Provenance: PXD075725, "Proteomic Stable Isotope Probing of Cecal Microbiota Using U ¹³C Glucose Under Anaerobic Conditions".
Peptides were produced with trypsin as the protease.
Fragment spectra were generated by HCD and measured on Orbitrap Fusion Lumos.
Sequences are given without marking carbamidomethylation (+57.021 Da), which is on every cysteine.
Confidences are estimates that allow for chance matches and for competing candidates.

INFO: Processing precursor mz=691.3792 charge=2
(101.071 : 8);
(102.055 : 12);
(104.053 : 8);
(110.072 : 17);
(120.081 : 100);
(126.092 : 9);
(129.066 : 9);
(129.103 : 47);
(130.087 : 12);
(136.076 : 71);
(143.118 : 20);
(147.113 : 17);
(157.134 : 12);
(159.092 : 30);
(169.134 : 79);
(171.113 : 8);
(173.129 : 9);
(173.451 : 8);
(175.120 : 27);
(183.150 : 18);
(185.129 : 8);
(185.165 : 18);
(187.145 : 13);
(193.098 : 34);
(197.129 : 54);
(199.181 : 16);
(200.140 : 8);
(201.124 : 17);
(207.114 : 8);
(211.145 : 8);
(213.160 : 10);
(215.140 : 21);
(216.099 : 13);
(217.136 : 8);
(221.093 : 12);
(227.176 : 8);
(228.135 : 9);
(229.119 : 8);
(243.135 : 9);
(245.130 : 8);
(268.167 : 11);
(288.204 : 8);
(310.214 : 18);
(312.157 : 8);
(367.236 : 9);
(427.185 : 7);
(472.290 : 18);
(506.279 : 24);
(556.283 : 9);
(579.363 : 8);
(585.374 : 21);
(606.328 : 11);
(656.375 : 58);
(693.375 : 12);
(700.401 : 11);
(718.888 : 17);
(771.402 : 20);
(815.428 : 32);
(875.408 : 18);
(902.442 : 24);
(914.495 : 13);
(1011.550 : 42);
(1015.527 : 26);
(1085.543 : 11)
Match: GLPVLMDPDLVGR
Probability correct: 99%
Lower-ranked matches: none
Modifications: none
Calculated mass: 1380.7435 Da
Intensity explained: 18%
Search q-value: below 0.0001
Observed mass: 1380.744 Da
Residues whose order the peaks leave open: G1-L2, P8-G12
Explained peaks: 175.120 = y1, 656.375 = y6, 771.402 = y7, 902.442 = y8, 1015.527 = y9, 606.328 = y11²⁺, 171.113 = b2, 268.167 = b3, 367.236 = b4, 143.118 = a2, 104.053 = M immonium